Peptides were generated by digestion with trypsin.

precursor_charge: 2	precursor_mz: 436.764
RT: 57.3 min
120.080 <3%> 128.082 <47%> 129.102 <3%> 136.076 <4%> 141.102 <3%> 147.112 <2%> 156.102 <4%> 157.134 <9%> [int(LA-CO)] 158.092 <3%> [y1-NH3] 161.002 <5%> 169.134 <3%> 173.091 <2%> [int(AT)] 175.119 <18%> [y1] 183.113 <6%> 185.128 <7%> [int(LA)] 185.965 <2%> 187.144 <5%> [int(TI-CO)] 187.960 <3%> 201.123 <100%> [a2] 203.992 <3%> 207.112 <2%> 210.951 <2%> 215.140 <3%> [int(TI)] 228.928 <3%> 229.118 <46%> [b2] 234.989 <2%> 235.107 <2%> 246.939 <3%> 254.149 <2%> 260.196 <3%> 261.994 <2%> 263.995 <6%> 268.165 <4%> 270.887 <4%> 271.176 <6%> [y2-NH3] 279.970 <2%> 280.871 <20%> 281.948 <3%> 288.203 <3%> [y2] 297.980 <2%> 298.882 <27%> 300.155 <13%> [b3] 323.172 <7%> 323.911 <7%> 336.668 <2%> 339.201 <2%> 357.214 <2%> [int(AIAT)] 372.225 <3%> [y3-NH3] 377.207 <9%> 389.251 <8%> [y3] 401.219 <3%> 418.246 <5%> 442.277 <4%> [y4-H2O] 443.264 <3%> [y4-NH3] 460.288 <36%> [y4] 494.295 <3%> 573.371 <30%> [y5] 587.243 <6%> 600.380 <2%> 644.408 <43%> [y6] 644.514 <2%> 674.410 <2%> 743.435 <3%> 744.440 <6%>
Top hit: DLAIATIR [99%]
Theoretical neutral mass: 871.5127 Da; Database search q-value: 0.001; From protein: TOG domain-containing protein (PTSG_11954, F2U418); Protein positions: 964-971; Taxon: Salpingoeca rosetta